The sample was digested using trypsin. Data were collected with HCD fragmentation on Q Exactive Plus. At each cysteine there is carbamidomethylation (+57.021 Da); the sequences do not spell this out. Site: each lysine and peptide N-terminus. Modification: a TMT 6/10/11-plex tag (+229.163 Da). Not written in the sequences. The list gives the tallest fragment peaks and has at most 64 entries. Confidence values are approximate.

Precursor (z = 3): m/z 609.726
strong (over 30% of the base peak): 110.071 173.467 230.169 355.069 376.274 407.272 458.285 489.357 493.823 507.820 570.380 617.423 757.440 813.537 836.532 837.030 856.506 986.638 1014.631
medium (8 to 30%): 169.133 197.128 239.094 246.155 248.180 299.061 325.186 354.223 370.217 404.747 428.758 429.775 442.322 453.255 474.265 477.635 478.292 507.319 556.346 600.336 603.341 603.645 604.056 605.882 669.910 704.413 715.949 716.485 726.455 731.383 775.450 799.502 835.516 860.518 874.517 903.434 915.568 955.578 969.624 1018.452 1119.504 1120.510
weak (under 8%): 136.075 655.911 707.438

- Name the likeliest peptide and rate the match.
  AKAEGVPVQLK, 99%

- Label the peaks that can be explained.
  y1 (376.274); y2 (489.357); y4 (716.485); y5 (813.537); y5++ (407.272); y7 (969.624); b4++ (429.775); b5 (915.568); b5++ (458.285); b6 (1014.631); b6++ (507.820); b7++ (556.346); b8++ (605.882); b9++ (669.910); b10++ (726.455); a6 (986.638); precursor-NH3+++ (604.056); internal PVQ (325.186); cleaved tag (230.169)

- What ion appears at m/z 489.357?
  m/z 489.357 represents y2, namely the last 2 residues (LK), charge 1+.